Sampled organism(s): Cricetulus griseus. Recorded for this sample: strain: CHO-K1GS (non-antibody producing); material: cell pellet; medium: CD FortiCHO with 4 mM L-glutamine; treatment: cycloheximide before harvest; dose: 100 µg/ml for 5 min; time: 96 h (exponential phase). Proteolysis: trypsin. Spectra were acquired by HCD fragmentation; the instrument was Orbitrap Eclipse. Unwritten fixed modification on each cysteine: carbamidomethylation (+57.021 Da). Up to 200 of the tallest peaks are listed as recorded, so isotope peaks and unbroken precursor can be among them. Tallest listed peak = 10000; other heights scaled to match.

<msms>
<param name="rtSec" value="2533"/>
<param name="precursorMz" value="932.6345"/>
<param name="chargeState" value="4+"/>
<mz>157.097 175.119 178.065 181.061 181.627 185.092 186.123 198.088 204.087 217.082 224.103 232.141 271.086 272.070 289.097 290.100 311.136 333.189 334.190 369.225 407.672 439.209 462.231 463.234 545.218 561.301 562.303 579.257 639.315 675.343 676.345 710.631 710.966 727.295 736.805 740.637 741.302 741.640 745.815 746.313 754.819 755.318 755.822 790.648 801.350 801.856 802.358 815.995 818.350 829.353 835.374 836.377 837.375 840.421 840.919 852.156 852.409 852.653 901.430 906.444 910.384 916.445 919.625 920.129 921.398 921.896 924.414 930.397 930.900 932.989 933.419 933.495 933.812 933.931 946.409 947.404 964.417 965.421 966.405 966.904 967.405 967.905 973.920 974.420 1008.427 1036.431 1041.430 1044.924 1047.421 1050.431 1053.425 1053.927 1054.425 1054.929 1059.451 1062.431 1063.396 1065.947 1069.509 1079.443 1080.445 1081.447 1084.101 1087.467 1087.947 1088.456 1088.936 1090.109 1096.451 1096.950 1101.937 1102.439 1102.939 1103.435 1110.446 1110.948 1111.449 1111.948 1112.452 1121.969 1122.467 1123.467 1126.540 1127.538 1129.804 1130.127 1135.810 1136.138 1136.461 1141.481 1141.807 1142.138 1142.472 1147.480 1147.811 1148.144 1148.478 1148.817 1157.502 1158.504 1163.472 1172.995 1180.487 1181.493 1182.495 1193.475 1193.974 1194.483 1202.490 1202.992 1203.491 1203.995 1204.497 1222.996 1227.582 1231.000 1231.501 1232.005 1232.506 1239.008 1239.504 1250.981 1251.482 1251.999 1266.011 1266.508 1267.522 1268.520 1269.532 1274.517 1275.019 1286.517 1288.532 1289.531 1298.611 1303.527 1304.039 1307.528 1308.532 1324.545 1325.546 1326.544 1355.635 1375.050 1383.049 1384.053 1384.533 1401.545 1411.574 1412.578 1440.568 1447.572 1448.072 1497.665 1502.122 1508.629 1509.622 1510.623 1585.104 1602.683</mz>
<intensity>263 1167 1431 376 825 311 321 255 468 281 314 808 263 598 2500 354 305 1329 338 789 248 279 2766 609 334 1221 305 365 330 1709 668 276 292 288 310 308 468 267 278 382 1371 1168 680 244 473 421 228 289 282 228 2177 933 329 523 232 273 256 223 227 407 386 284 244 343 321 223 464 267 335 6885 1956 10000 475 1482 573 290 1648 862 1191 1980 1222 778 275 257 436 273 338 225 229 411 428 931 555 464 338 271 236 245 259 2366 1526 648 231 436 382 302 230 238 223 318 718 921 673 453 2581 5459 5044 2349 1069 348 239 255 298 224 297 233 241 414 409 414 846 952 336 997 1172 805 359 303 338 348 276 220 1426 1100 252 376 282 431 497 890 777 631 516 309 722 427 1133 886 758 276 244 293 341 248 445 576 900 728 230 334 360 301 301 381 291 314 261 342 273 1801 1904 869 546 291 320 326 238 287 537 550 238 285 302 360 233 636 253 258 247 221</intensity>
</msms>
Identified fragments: 157.097 int PS-CO | 175.119 y1 | 185.092 int PS | 217.082 int TD | 232.141 y2 | 271.086 b2-H2O | 272.070 b2-NH3 | 289.097 b2 | 290.100 b2 M+1 | 333.189 y3 | 334.190 y3 M+1 | 407.672 b7²⁺ | 439.209 int PGFH | 462.231 y4 | 463.234 y4 M+1 | 545.218 int PSGSTD | 561.301 y5 | 562.303 y5 M+1 | 579.257 b10²⁺ | 675.343 y6 | 676.345 y6 M+1 | 727.295 b6 | 740.637 b19³⁺ | 745.815 y14-H2O²⁺ | 746.313 y14-H2O²⁺ M+1 | 754.819 y14²⁺ | 755.318 y14²⁺ M+1 | 755.822 y14²⁺ M+2 | 801.350 b14²⁺ | 801.856 b14²⁺ M+1 | 802.358 b14²⁺ M+2 | 818.350 y7-NH3 | 835.374 y7 | 836.377 y7 M+1 | 837.375 y7 M+2 | 910.384 b8-NH3 | 946.409 y8-H2O | 947.404 y8-H2O M+1 | 964.417 y8 | 965.421 y8 M+1 | 1053.425 b18²⁺ | 1053.927 b18²⁺ M+1 | 1054.425 b18²⁺ M+2 | 1054.929 b18²⁺ M+3 | 1079.443 y9 | 1080.445 y9 M+1 | 1081.447 y9 M+2 | 1101.937 b19-NH3²⁺ | 1102.439 b19-NH3²⁺ M+1 | 1102.939 b19-NH3²⁺ M+2 | 1103.435 b19-NH3²⁺ M+3 | 1110.446 b19²⁺ | 1110.948 b19²⁺ M+1 | 1111.449 b19²⁺ M+2 | 1111.948 b19²⁺ M+3 | 1157.502 b10 | 1158.504 b10 M+1 | 1163.472 y10-NH3 | 1180.487 y10 | 1181.493 y10 M+1 | 1182.495 y10 M+2 | 1193.475 b21-H2O²⁺ | 1193.974 b21-H2O²⁺ M+1 | 1194.483 b21-H2O²⁺ M+2 | 1202.490 b21²⁺ | 1202.992 b21²⁺ M+1 | 1203.491 b21²⁺ M+2 | 1203.995 b21²⁺ M+3 | 1231.000 b22²⁺ | 1231.501 b22²⁺ M+1 | 1232.005 b22²⁺ M+2 | 1232.506 b22²⁺ M+3 | 1266.011 b23-NH3²⁺ | 1266.508 b23-NH3²⁺ M+1 | 1267.522 y11 | 1268.520 y11 M+1 | 1269.532 y11 M+2 | 1274.517 b23²⁺ | 1275.019 b23²⁺ M+1 | 1307.528 y12-NH3 | 1308.532 y12-NH3 M+1 | 1324.545 y12 | 1325.546 y12 M+1 | 1326.544 y12 M+2 | 1411.574 y13 | 1412.578 y13 M+1 | 1508.629 y14 | 1509.622 y14 M+1 | 1510.623 y14 M+2
Putative peptide: CQPGFHSLTEAGCRPCSCNPSGSTDECNVETGR - 99%
PTMs: only the fixed ones | Monoisotopic mass: 3726.4974 Da | Precursor mass error: +3.1 ppm | Share of listed intensity explained: 55% | Bond coverage: 20 of 32 | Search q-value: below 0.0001 | Precursor neutral mass: 3726.509 Da